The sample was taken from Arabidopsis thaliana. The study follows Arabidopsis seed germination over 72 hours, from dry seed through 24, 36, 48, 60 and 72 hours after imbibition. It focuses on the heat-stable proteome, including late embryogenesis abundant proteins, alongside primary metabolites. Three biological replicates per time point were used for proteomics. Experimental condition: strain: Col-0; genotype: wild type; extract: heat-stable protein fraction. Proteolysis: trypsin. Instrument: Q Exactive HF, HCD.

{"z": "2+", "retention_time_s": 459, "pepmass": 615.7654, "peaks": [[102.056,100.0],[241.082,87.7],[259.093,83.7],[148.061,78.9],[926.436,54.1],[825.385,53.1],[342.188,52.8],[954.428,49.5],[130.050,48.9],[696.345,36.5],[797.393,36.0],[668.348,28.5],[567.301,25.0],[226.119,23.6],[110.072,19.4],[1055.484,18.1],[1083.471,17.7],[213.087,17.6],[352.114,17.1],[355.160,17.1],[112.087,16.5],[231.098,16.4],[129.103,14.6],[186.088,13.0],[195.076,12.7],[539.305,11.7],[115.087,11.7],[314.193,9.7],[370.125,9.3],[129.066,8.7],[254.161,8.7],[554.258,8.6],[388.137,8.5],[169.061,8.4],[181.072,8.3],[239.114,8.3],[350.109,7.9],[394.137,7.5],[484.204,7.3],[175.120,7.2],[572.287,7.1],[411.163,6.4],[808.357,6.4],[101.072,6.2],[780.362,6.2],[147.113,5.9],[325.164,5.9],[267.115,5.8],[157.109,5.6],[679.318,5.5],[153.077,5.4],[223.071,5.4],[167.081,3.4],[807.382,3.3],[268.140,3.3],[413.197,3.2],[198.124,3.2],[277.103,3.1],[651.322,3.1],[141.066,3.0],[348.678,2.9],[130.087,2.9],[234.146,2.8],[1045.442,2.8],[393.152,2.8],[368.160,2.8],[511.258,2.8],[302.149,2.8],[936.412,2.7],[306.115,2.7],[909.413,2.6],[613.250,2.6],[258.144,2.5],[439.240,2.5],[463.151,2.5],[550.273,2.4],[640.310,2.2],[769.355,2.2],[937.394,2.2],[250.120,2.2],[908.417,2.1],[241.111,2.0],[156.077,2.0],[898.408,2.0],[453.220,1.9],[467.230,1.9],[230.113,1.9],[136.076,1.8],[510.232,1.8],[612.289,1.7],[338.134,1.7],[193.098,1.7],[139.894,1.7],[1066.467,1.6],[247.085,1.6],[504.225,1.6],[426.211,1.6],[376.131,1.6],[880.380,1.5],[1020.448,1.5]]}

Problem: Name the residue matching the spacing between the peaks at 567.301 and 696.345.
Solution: Between the peaks lies a gap of 129.044, matching glutamate (E), for which the residue mass is 129.043.

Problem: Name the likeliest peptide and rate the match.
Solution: GQRPQEEEEE (prob. 0.99)

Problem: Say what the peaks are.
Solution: immonium E 102.06 | y2-H2O 259.09 | y1 148.06 | a8 926.44 | b7 825.39 | b3 342.19 | b8 954.43 | y1-H2O 130.05 | b6 696.35 | a7 797.39 | a6 668.35 | b5 567.30 | internal PQ 226.12 | b9 1083.47 | internal PQE 355.16 | immonium R-NH3 112.09 | b2 186.09 | a5 539.31 | a3 314.19 | internal RP 254.16 | y3-H2O 388.14 | b2-NH3 169.06 | internal PQEE 484.20 | b7-NH3 808.36 | immonium Q 101.07 | b3-NH3 325.16 | b6-NH3 679.32 | b7-H2O 807.38 | b7²⁺ 413.20 | internal PQ-CO 198.12 | y2 277.10 | b6²⁺ 348.68 | y8 1045.44 | b8-H2O 936.41 | internal PQEEE 613.25 | b4 439.24 | b5-NH3 550.27 | b8-NH3 937.39

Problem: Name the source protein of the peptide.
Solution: 12S seed storage protein CRA1 (CRA1, P15455), residues 264 to 273; the same sequence is also encoded elsewhere (other genes: 5).

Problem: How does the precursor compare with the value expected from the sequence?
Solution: The deviation from the calculated m/z of 615.7653 is +0.2 ppm.